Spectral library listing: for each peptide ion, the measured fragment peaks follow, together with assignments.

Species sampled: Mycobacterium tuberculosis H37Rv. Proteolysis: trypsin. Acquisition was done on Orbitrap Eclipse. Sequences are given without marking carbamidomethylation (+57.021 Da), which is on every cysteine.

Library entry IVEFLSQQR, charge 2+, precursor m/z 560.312
117.066 10
120.081 37 immonium F
129.102 27
136.076 22
145.061 15
157.133 37
173.128 12
175.119 61 y1
181.654 9
185.128 32
185.165 71 a2
201.124 13
213.160 30 b2
286.154 14 y2-NH3
303.179 17 y2
330.191 35
342.203 9 b3
388.228 15
402.284 10
445.289 16
466.242 31
499.263 24
504.241 21
517.312 13
518.268 38 y4
543.287 12
563.261 61
575.246 12
580.286 100
586.292 9
591.261 16
594.296 11
629.299 9
630.398 15
631.353 28 y5
637.806 12
656.374 18
673.402 18
682.355 12
683.350 41
688.332 28
693.368 65
699.382 12
747.348 25
763.431 9
775.449 49
778.422 49 y6
807.439 26
850.454 14
863.476 10
874.330 20
876.306 9
890.447 9
894.484 20
907.463 96 y7
920.457 14
933.516 18
937.488 27
947.482 12
959.411 16
965.503 16
1006.534 18 y8
1007.525 11
1008.522 22
Match confidence: 99%

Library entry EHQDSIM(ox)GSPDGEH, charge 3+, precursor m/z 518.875
110.071 4 immonium H
127.086 2
129.102 6
130.086 3
145.097 2
147.113 6
149.045 37
156.077 9 y1
167.055 5
175.119 3
181.655 2
205.065 3
221.084 13
223.064 7
225.043 3
239.095 3
249.098 4 b2-H2O
260.088 17
260.197 22
267.109 5 b2
277.613 4 y5++
281.051 100
283.031 2
288.202 2
299.062 80
326.966 5
332.655 2
341.018 13
342.142 6 y3
344.977 25
345.177 6
355.070 3
359.029 13
373.173 4
391.163 3
399.150 3
415.038 45
432.248 2
437.196 2
457.165 4 y4
492.187 4 b4-H2O
497.270 4
501.267 5
504.594 3
509.742 2
510.196 2 b4
554.221 22 y5
561.206 4
579.217 9 b5-H2O
590.319 2
597.226 7 b5
639.271 2
664.306 2
671.380 2
674.293 3
680.263 4 y7-H2O
682.318 2 a6
692.302 10 b6-H2O
698.274 8 y7
710.311 10 b6
735.365 3
800.410 2
845.310 3 y8
864.408 3
Match confidence: 99%

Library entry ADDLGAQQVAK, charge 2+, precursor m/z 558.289
115.086 3
120.081 3
129.102 5 y1-H2O
130.086 4 y1-NH3
141.066 13
147.113 7 y1
159.076 11 a2
175.119 7
181.656 4
187.071 22 b2
200.139 3 y2-H2O
201.123 18 y2-NH3
207.113 10
218.150 11 y2
228.134 3 internal QV
229.120 2 internal DL
230.115 4
231.062 4 internal DD
235.106 2
249.042 3
257.125 9 internal QQ
274.152 4
284.089 4 b3-H2O
292.176 4
298.140 3
302.099 78 b3
302.138 4
317.219 10 y3
326.133 2
328.162 5 internal AQQ
330.191 7
339.167 2
344.145 3 internal DDL
351.168 5
356.194 2 internal QQV
357.177 5 internal DLGA
368.158 2
369.177 9
385.183 7 internal GAQQ
387.188 9
410.205 3
428.250 3 y4-NH3
445.276 8 y4
454.188 4
456.251 2 y9-H2O++
467.227 8
472.206 3 b5
484.253 10
505.257 2
521.268 4
530.286 4
538.264 3
540.277 6
549.771 2 prec-NH3++
555.312 4
556.308 5 y5-NH3
573.336 7 y5
644.375 16 y6
701.396 100 y7
814.482 14 y8
816.361 5
881.338 3
929.506 15 y9
1044.522 3
Match confidence: 99%